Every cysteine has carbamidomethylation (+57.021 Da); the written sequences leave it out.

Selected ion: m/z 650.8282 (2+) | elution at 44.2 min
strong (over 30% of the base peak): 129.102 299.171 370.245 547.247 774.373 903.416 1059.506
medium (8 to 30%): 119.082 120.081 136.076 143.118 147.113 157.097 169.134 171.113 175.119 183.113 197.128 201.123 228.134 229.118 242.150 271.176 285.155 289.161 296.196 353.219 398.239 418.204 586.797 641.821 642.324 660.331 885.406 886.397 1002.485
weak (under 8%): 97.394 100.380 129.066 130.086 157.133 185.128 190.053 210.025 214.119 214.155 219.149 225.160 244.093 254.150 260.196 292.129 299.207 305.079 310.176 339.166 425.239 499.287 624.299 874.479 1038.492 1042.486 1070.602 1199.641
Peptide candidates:
#1 AGIGVENIEENR, probability 99%
Theoretical neutral mass: 1299.6419 Da
Precursor error: -0.0 ppm
Cleavages seen: 10 of 11
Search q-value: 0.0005
Source protein: Fructose-bisphosphate aldolase (PLOB_00017641, A0ABN8NH48)
Protein positions: 42-53
Species: Porites lobata
Precursor neutral mass: 1299.642 Da
Residues whose order the peaks leave open: A1-G2
Ion assignments:
- 175.119: y1
- 289.161: y2
- 418.204: y3
- 547.247: y4
- 660.331: y5
- 774.373: y6
- 903.416: y7
- 1002.485: y8
- 1059.506: y9
- 586.797: y10^2
- 129.066: b2
- 242.150: b3
- 299.171: b4
- 398.239: b5
- 885.406: y7-H2O
- 886.397: y7-NH3
- 1042.486: y9-NH3
- 624.299: b7-NH3
- 214.155: a3
- 271.176: a4
- 370.245: a5
- 641.821: prec-H2O^2
- 129.102: int(GV-CO)
- 143.118: int(GI-CO)
- 157.097: int(GV)
- 171.113: int(GI)
- 201.123: int(VE-CO)
- 228.134: int(NI)
- 229.118: int(VE)
- 244.093: int(EN)
- 642.324: prec-H2O^2 iso1

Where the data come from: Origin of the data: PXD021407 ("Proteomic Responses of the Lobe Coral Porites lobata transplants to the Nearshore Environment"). The biological material was derived from Porites lobata. Sample conditions: material: coral fragment; extract: host S9 post-mitochondrial protein fraction, tryptic digest. Proteins were digested with trypsin. Measured on Q Exactive (HCD).